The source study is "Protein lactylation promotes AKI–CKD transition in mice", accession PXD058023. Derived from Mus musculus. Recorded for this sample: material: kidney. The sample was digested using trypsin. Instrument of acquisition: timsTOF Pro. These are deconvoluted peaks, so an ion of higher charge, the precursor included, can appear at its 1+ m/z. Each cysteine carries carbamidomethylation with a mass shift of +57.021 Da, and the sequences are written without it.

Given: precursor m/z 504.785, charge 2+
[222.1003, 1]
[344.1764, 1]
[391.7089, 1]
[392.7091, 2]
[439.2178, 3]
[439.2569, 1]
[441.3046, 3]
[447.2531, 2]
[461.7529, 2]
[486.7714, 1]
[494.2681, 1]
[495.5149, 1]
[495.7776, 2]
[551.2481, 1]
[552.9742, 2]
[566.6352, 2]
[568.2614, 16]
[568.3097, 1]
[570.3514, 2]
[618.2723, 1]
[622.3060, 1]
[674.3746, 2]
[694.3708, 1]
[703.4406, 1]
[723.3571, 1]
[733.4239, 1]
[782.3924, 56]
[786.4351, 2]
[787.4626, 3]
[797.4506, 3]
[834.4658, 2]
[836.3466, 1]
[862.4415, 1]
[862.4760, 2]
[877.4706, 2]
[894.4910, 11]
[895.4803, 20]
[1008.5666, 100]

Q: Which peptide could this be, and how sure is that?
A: LLK(+86.04)EYEK
How sure: strong
Competing matches: none close

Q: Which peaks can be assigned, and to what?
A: y3 +YEK = 439.22; y4 +E = 568.26; y5 +K(+86.04) = 782.39; y6 +L = 895.48; b3 +LLK(+86.04) = 441.30; b4 +E = 570.35; b5 +Y = 733.42; b6 +E = 862.44; y6-H2O = 877.47; a6 = 834.47; precursor-H2O²⁺ = 495.78; precursor = 1008.57

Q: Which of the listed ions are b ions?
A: b3, b4, b5 and b6.